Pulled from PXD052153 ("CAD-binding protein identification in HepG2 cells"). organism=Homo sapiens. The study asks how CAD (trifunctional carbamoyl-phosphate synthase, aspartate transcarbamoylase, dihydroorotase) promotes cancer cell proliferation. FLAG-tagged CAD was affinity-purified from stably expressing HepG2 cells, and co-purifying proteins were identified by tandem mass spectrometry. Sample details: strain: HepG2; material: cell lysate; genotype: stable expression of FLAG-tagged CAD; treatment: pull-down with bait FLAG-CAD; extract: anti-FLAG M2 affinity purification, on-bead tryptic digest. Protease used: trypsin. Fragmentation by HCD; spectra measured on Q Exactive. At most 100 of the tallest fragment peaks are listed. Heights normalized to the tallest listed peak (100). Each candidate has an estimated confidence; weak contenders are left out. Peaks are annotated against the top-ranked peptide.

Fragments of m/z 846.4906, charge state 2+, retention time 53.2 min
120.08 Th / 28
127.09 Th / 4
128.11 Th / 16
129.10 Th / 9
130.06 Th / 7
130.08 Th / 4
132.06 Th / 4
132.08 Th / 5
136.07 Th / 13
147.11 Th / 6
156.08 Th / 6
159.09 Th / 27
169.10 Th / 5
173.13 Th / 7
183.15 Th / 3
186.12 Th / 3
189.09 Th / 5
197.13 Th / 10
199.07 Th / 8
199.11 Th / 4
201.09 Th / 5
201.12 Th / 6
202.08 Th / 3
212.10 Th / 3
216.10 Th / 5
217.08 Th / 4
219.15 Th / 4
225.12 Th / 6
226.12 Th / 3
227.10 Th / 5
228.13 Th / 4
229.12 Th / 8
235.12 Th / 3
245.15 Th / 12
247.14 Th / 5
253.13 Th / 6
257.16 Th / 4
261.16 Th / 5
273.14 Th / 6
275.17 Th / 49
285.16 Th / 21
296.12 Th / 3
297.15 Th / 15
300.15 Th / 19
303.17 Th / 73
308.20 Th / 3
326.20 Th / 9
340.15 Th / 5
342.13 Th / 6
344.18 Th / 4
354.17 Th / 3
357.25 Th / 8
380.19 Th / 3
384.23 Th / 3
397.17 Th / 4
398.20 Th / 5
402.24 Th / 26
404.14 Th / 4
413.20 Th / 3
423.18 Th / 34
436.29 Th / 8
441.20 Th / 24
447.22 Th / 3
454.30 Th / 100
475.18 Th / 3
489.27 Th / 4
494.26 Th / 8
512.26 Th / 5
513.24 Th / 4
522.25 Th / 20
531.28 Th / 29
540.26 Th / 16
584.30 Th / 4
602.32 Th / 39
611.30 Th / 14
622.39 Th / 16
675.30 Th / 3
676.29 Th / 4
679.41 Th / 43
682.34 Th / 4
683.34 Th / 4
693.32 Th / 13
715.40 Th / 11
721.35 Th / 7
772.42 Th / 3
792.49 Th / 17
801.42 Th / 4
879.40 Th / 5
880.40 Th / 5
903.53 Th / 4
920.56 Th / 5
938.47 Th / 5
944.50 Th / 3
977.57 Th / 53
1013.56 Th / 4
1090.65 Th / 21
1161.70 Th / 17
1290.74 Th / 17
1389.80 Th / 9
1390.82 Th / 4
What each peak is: y1 +K at 147.11, y3 +PL at 357.25, y4 +P at 454.30, y6 +PA at 622.39, y7 +G at 679.41, y8 +I at 792.49, y10 +GQ at 977.57, y11 +L at 1090.65, y12 +A at 1161.70, y13 +E at 1290.74, y14 +V at 1389.80, b2 +[+42.0106]-LF at 303.17, b3 +V at 402.24, b4 +E at 531.28, b5 +A at 602.32, b6 +L at 715.40, b7 +G at 772.42, b9 +QI at 1013.56, y1-H2O at 129.10, y1-NH3 at 130.08, y4-H2O at 436.29, y9-NH3 at 903.53, b2-H2O at 285.16, b3-H2O at 384.23, b5-H2O at 584.30, a1 at 128.11, a2 at 275.17, int PA at 169.10, int EA at 201.09, int VE-CO at 201.12, int FV-CO at 219.15, int GPA at 226.12, int VE at 229.12, int FV at 247.14, int VEA at 300.15, int PPL at 308.20, int FVEA at 447.22, immonium F at 120.08
Ranking:
- [+42.0106]-LFVEALGQIGPAPPLK (prob. 80%)
Precursor neutral mass: 1690.967 Da